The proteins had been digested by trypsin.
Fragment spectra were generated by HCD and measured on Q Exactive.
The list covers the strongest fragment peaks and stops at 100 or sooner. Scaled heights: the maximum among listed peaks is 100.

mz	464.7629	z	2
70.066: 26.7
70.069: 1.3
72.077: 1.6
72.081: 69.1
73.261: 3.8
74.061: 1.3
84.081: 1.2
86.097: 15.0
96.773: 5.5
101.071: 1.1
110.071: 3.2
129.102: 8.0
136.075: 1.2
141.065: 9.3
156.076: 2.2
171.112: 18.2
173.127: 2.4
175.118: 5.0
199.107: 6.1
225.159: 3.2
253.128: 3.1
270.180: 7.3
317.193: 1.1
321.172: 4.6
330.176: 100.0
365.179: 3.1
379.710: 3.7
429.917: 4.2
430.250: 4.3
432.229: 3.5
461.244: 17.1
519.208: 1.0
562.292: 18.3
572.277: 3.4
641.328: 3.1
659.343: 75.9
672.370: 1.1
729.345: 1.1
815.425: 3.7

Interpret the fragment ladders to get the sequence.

The neutral mass calculated from the precursor m/z 464.7629 and charge 2+ is 927.511 Da.

Starting from water plus a proton (19.018), the y series reads from the C-terminus:
y1 175.118: +156.100 = R
y3 317.193: +142.075 = possibly A + A
y5 461.244: +144.051 = maybe G + S; order not shown
y6 562.292: +101.048 = T
y7 659.343: +97.051 = P
Mass difference, last y ion to MH+: 269.18 = maybe L/I + R; order not shown

b series read N-terminus first; origin at a proton (1.007):
b2 171.112: +170.105 = maybe A + V, or G + L/I; order not shown
b3 270.180: +99.068 = V

These steps get as far as (170.105 Da)VPT(144.051 Da)(142.075 Da)R, leaving the gaps open.

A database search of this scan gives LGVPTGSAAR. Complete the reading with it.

170.105 Da is LG, whose residues add up to 170.106.
144.051 Da is GS, whose residues add up to 144.053.
142.075 Da is AA, whose residues add up to 142.074.
The peptide's calculated mass is 927.514 Da.

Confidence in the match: confident, 99%
Annotation:
175.118: y1
317.193: y3
461.244: y5
562.292: y6
659.343: y7
330.176: y7++
379.710: y8++
171.112: b2
270.180: b3
641.328: y7-H2O
321.172: y7-H2O++
199.107: int PT
70.066: immonium P
72.081: immonium V
74.061: immonium T
86.097: immonium L/I